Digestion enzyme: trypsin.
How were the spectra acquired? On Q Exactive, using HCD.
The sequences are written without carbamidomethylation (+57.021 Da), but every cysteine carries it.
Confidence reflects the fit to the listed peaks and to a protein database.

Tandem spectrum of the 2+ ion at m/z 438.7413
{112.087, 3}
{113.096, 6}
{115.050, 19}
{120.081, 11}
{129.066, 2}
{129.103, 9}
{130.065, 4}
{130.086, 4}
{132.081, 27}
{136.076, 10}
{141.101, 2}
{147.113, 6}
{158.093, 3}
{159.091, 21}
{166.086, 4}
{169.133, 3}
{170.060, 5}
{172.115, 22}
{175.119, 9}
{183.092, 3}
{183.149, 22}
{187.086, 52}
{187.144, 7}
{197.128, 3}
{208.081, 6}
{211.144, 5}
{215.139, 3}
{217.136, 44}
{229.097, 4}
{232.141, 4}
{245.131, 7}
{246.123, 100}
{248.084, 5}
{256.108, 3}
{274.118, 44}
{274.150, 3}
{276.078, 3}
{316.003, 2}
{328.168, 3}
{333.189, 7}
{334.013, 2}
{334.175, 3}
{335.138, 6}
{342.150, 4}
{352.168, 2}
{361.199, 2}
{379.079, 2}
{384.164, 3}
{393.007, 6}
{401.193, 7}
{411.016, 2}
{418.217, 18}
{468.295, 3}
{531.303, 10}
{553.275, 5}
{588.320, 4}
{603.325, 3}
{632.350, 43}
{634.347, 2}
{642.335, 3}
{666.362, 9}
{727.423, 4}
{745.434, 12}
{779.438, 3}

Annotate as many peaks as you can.
175.119 is y(1) +R; 232.141 is y(2) +G; 418.217 is y(3) +W; 531.303 is y(4) +I; 632.350 is y(5) +T; 745.434 is y(6) +L; 245.131 is b(2) +ML; 158.093 is y(1)-17; 401.193 is y(3)-17; 727.423 is y(6)-18; 328.168 is b(3)-18; 217.136 is a(2); 112.087 is imm R-17; 159.091 is imm W

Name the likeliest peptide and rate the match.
{"MLTIWGR": 0.90, "MITLWGR": 0.10}
Mass alone cannot separate the I and L versions.

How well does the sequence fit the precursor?
Expected m/z 438.7416; deviation -0.8 ppm.